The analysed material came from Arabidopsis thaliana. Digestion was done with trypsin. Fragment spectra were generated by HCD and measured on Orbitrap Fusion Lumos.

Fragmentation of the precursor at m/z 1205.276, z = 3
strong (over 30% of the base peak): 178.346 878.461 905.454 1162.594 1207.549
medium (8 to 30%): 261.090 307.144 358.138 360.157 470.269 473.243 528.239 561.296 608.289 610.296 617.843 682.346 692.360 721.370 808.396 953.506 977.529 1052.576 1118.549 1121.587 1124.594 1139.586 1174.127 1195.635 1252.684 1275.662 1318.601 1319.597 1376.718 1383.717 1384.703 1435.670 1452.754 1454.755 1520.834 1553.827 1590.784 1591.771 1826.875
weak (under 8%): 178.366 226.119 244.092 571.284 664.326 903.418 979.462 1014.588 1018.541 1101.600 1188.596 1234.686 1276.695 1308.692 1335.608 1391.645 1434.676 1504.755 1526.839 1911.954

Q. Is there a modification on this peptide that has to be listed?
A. Yes, the peptide is modified: carbamidomethylation on C32.

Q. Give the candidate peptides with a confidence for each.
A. EAIRPDTGLVSIMAVNNEIGVVQPMEEIGMIC(+57.02)K - confident

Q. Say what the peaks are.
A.
* 307.144 = y2+
* 470.269 = b4+
* 561.296 = b11-H2O++
* 608.289 = y5+
* 617.843 = b12-H2O++
* 682.346 = b6+
* 692.360 = b13++
* 721.370 = y6+
* 953.506 = b9+
* 979.462 = y8+
* 1052.576 = b10+
* 1121.587 = b11-H2O+
* 1139.586 = b11+
* 1195.635 = b23-NH3++
* 1207.549 = y10+
* 1234.686 = b12-H2O+
* 1252.684 = b12+
* 1318.601 = y11-NH3+
* 1319.597 = y11-NH3+ isotope
* 1335.608 = y11+
* 1383.717 = b13+
* 1434.676 = y12+
* 1435.670 = y12+ isotope
* 1454.755 = b14+
* 1553.827 = b15+
* 1590.784 = y14+

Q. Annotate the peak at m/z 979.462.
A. m/z 979.462 = y8+; the last 8 residues (EEIGMICK), charge 1+.

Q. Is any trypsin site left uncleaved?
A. No missed sites.

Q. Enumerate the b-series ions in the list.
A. b4, b6, b9, b10, b11, b12, b13, b14 and b15.